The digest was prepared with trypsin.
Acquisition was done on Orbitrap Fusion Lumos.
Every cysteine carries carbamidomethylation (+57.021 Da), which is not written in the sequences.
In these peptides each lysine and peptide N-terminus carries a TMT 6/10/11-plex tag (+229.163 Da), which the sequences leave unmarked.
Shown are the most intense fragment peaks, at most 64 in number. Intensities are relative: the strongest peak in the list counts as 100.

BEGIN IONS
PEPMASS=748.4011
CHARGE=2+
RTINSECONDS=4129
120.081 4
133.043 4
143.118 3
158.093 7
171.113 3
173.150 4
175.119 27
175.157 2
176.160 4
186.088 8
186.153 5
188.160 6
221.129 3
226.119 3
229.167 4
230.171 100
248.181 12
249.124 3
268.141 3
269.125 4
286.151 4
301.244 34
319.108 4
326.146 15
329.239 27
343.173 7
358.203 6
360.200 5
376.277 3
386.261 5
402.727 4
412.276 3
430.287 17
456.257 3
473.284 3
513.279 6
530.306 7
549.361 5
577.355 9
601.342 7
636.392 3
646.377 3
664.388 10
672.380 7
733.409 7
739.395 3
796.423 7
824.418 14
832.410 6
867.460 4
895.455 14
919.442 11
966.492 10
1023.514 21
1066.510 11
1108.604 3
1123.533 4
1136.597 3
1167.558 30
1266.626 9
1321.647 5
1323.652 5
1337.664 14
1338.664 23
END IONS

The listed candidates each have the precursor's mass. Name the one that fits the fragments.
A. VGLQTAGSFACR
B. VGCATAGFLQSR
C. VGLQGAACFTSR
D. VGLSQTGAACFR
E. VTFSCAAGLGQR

Candidate E.

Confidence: confident
Annotated peaks:
230.171 whole tag
301.244 a1
1167.558 y11
175.119 y1
329.239 b1
1023.514 b8
430.287 b2
895.455 b6
824.418 b5
1066.510 y10
919.442 y9
966.492 b7
664.388 b4
577.355 b3
186.088 int. GQ
601.342 y6
796.423 a5
343.173 y3-NH3
672.380 y7
158.093 y1-NH3
530.306 y5
513.279 y5-NH3
832.410 y8
360.200 y3
549.361 a3
133.043 imm(C(cam))
286.151 y2-NH3
867.460 a6
319.108 int. SCA
120.081 imm(F)
412.276 b2-H2O
473.284 y4
171.113 int. GL
249.124 int. TF
221.129 int. TF-CO
636.392 a4
456.257 y4-NH3
143.118 int. GL-CO
646.377 b4-H2O
1108.604 a9
1136.597 b9
739.395 precursor-H2O^2